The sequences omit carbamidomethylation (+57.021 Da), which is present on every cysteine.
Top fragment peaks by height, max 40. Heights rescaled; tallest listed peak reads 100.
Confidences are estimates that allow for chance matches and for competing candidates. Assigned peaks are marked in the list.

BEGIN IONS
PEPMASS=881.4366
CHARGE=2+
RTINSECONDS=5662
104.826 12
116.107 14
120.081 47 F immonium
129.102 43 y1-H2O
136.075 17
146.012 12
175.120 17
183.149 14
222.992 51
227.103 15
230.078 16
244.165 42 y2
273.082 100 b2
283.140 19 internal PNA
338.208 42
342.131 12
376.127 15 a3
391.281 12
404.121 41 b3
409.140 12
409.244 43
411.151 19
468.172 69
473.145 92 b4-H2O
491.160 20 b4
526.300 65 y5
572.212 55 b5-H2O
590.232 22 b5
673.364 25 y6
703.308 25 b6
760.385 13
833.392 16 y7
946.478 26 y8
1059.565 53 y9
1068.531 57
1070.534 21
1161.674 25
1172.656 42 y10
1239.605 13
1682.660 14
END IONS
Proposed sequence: [Carbamyl]-DNMSVILICFPNAPK, confident, 99%
Theoretical neutral mass: 1760.8590 Da; Error: -0.2 ppm; From protein: Protein phosphatase 1A (PPM1A, P35813); Location: 282-296; Residues whose order the peaks leave open: D1-N2, P11-A13, P14-K15

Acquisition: The sample was taken from Homo sapiens. Conditions of this sample: material: liver tissue; method: LC-MS/MS, Q Exactive HF. For digestion, trypsin was used. Note that fragmentation was by HCD.